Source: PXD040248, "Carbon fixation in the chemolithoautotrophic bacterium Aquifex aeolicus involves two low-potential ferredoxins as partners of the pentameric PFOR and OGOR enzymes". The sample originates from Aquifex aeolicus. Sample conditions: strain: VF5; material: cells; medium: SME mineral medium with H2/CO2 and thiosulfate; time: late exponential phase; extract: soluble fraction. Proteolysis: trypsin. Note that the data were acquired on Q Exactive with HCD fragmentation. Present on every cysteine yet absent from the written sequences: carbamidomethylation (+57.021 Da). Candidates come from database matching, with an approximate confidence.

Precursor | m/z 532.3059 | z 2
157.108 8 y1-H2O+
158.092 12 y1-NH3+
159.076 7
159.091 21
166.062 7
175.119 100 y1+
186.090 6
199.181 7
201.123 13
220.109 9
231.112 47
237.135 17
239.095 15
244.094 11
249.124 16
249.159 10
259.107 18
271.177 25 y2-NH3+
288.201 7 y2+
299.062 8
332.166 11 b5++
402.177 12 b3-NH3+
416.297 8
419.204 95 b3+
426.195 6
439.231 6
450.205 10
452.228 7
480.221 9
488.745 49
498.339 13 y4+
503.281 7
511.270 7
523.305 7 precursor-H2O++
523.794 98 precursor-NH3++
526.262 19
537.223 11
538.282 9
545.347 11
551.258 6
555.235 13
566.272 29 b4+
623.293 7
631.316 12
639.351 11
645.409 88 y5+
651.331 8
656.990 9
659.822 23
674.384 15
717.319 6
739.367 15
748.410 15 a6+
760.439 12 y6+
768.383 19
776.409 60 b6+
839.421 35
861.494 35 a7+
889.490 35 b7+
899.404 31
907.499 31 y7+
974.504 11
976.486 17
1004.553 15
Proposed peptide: RFDFPLIR
Probability: 0.99
Competing matches: none
Calculated monoisotopic mass: 1062.5974 Da; Precursor mass error: -0.2 ppm; Intensity explained: 53%; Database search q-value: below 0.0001; From protein: tRNA uridine 5-carboxymethylaminomethyl modification enzyme MnmG (mnmG, O66962); Position in protein: 190-197; Species: Aquifex aeolicus; Measured neutral mass: 1062.597 Da; Residues the ladder does not order: none
Likely also present: VHGCTLCGERPALDLNWEELRK (5+), giving b2+ 237.135, y3+ 416.297, b5+ 555.235, y5+ 674.384, y7+ 974.504